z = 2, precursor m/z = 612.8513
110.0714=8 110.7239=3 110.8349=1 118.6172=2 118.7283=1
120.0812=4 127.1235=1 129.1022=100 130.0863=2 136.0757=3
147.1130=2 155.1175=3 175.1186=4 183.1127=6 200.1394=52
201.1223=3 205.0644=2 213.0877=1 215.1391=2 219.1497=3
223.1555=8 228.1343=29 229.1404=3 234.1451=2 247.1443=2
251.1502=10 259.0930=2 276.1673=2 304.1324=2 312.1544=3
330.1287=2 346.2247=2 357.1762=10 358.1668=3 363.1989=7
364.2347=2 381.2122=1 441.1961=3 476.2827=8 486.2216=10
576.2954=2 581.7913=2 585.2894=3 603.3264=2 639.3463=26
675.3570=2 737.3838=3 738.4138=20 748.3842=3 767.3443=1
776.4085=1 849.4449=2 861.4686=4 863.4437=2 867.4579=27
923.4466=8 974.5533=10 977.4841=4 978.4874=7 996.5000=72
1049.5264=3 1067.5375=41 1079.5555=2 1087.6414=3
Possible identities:
1. HLILSAVAGESK | very likely, 90%
Modified residues: none; Elemental formula: C54H93N15O17; Matched intensity: 27%; Cleavages seen: 6 of 11; Stretches of unproven order: S5-E10
Matched peaks: y1-18 (129.1022) | b2 (251.1502) | y10 (974.5533) | immonium H (110.0714) | a2 (223.1555) | y9 (861.4686) | y8 (748.3842) | y11 (1087.6414) | y1 (147.1130) | b3 (364.2347) | y2 (234.1451) | y1-17 (130.0863) | b3-18 (346.2247)
Probably mixed in: VFNSTVAQAMR [z=2] - y1 (175.1186) | b2 (247.1443) | y5 (576.2954) | y6 (675.3570) | y7 (776.4085) | y8 (863.4437) | y9 (977.4841)

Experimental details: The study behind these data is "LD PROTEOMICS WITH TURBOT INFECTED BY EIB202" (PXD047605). The sample comes from Scophthalmus maximus. The sample: material: liver lipid droplets; time: 48 hours post-injection; treatment: PBS injection (control). The proteins were cleaved with trypsin. Instrument = Q Exactive HF; fragmentation = HCD.